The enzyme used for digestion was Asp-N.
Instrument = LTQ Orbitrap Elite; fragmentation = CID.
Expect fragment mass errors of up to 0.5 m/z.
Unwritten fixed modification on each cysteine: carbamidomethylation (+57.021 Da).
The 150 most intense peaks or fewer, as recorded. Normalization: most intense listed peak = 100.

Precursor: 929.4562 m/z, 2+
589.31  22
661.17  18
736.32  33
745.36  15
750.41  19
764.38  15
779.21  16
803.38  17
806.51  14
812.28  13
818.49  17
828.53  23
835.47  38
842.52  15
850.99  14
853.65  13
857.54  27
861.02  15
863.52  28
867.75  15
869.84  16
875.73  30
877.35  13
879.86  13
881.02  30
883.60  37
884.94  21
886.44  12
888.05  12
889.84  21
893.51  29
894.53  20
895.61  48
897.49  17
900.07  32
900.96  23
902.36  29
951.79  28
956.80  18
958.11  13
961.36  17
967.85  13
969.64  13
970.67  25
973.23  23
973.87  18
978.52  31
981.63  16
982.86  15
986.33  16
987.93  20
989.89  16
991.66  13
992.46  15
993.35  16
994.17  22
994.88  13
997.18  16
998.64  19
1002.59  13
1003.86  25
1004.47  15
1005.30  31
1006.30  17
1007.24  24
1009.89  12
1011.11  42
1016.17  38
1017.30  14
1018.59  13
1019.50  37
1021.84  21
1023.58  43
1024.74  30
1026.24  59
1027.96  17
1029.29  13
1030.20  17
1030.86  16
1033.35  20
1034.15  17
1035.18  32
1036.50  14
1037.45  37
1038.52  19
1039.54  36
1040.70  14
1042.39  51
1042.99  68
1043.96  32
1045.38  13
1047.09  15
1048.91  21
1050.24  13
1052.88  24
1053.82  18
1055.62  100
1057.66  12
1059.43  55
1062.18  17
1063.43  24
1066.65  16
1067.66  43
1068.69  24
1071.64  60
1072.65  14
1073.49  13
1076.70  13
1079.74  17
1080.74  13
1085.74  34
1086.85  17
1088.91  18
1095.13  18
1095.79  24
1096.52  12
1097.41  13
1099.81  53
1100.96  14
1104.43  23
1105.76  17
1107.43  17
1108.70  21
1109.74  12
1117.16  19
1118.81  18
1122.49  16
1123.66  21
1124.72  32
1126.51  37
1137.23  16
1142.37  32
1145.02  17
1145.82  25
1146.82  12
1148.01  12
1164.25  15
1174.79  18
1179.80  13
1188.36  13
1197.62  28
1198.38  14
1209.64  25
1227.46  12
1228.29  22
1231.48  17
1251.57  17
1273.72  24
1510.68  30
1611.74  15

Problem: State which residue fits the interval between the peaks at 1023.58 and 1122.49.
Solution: For a gap of 98.91, the match is valine (V), with residue mass 99.07.

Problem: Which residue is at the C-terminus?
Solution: N, that is, asparagine.

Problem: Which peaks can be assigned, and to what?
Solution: 1055.62 is y10 | 1023.58 is b10 | 835.47 is y8 | 1126.51 is y11 | 736.32 is y7 | 1510.68 is b14 | 1024.74 is b10 iso1 | 1273.72 is y12 | 589.31 is y6 | 998.64 is y9 | 803.38 is b8 | 1251.57 is b12-H2O | 1122.49 is b11 | 1611.74 is b15

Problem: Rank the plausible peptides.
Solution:
* DSVGPEFAGYVFKITGGN - very strong

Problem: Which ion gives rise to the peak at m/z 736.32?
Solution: What appears at m/z 736.32 is y7, namely the last 7 residues (FKITGGN), charge 1+.

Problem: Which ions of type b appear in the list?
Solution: b8, b10, b11, b14 and b15.